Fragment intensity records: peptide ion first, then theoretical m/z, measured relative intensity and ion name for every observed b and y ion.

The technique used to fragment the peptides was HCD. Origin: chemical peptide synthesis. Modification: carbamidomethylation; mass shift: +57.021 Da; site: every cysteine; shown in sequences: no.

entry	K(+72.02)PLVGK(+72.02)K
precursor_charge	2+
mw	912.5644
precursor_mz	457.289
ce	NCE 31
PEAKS
147.113  63 = y1
298.176  25 = b2
347.229  14 = y2
357.231  73 = y6++
404.250  47 = y3
411.260  27 = b3
503.319  34 = y4
510.329  10 = b4
567.350  13 = b5
616.403  51 = y5
713.456  100 = y6
767.466  6 = b6
END

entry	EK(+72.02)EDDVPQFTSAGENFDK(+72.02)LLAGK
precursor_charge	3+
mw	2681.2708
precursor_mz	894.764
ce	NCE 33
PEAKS
147.113  41 = y1
204.134  60 = y2
275.171  65 = y3
330.166  39 = b2
388.255  45 = y4
459.209  13 = b3
501.340  26 = y5
689.262  26 = b5
701.456  24 = y6
788.331  100 = b6
816.483  26 = y7
860.371  10 = b15++
885.384  7 = b7
963.551  16 = y8
1013.442  24 = b8
1077.594  28 = y9
1160.511  6 = b9
1206.636  17 = y10
1263.658  62 = y11
1334.695  29 = y12
1421.727  26 = y13
1522.775  19 = y14
1669.843  6 = y15
END

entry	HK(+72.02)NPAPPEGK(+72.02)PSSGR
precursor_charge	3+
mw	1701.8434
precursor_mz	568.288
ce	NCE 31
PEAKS
175.119  10 = y1
226.616  1 = b3++
232.140  1 = y2
252.132  9 = y5++
275.143  14 = b4++
310.661  5 = b5++
319.172  2 = y3
338.182  22 = b2
352.190  1 = y6++
359.188  4 = b6++
406.204  3 = y4
452.225  39 = b3
472.235  1 = b8++
493.749  18 = y9++
503.257  35 = y5
542.275  100 = y10++
549.278  3 = b4
577.794  1 = y11++
620.315  48 = b5
649.330  1 = b11++
703.373  2 = y6
717.368  1 = b6
736.362  1 = b13++
760.395  8 = y7
814.421  1 = b7
889.437  9 = y8
943.463  1 = b8
986.490  27 = y9
1000.485  2 = b9
1083.543  17 = y10
1200.601  2 = b10
END

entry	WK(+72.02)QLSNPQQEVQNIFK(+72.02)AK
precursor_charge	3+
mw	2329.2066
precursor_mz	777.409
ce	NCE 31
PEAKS
147.113  100 = y1
218.150  84 = y2
258.134  14 = b3++
387.203  12 = b2
415.214  4 = b6++
418.266  71 = y3
463.740  19 = b7++
515.261  87 = b3
565.334  71 = y4
591.799  12 = b9++
628.345  22 = b4
678.419  45 = y5
751.404  41 = y12++
792.461  50 = y6
829.420  47 = b6
920.520  38 = y7
1019.588  22 = y8
1057.039  27 = b16++
1276.690  34 = y10
1311.633  9 = b10
END

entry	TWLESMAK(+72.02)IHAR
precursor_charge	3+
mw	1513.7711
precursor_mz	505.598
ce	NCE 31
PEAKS
175.119  40 = y1
246.156  36 = y2
248.653  2 = y4++
288.134  100 = b2
348.711  5 = y5++
383.215  57 = y3
384.230  31 = y6++
401.218  9 = b3
449.750  14 = y7++
493.266  54 = y8++
496.299  58 = y4
557.787  25 = y9++
566.789  1 = b9++
614.329  44 = y10++
696.415  36 = y5
707.369  1 = y11++
767.452  51 = y6
898.493  15 = y7
985.525  48 = y8
1019.487  1 = b8
1114.567  10 = y9
1227.651  1 = y10
END

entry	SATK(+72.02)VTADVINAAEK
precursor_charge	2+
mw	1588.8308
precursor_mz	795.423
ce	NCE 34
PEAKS
147.113  12 = y1
159.076  11 = b2
276.155  7 = y2
347.193  5 = y3
418.230  9 = y4
460.240  17 = b4
532.273  32 = y5
559.309  9 = b5
645.357  16 = y6
744.425  13 = y7
859.452  15 = y8
930.489  26 = y9
1031.537  100 = y10
1130.605  65 = y11
1330.721  8 = y12
END

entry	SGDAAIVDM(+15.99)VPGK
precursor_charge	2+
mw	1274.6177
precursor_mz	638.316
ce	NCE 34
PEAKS
145.061  13 = b2
147.113  12 = y1
204.134  11 = y2
260.088  51 = b3
301.187  100 = y3
331.125  21 = b4
400.255  7 = y4
402.162  36 = b5
515.246  5 = b6
547.291  7 = y5
614.314  2 = b7
662.318  16 = y6
761.386  39 = y7
874.470  21 = y8
945.507  12 = y9
1016.544  2 = y10
END